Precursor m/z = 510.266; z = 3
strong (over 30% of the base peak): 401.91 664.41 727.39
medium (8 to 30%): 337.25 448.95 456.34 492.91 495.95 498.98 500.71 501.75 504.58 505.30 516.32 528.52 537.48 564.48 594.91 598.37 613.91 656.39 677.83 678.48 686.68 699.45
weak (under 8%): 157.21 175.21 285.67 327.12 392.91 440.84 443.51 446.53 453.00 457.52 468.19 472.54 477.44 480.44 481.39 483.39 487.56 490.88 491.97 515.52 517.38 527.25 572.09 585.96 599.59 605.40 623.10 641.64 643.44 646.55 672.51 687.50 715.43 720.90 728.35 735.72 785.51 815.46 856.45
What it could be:
1) AIRDAAEERDVQR (confident)
PTMs: none
Explained intensity: 52%
Cleavages seen: 10 of 12
Assigned peaks: 175.21 -> y1; 337.25 -> y5 2+; 401.91 -> y6 2+; 448.95 -> y11 3+; 456.34 -> b4; 492.91 -> y8-H2O 2+; 504.58 -> p-H2O 3+; 527.25 -> b5; 528.52 -> y9-H2O 2+; 537.48 -> y9 2+; 564.48 -> b10 2+; 594.91 -> y10 2+; 598.37 -> b6; 613.91 -> b11 2+; 656.39 -> y5-NH3; 677.83 -> b12 2+; 727.39 -> b7; 728.35 -> b7 isotope; 856.45 -> b8

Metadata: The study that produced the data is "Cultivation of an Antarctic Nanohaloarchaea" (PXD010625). Sample conditions: run type: fraction series; organism: Candidatus Nanohaloarchaeum antarcticus with Halorubrum lacusprofundi (enrichment co-culture); material: cells (whole cell protein extract); extract: SDS-PAGE gel slice, in-gel trypsin digest; fraction: gel slice 95-175 kDa. Digestion: trypsin. MS used: Orbitrap Fusion Lumos. Fragment masses are of low resolution, good to about 0.5 m/z.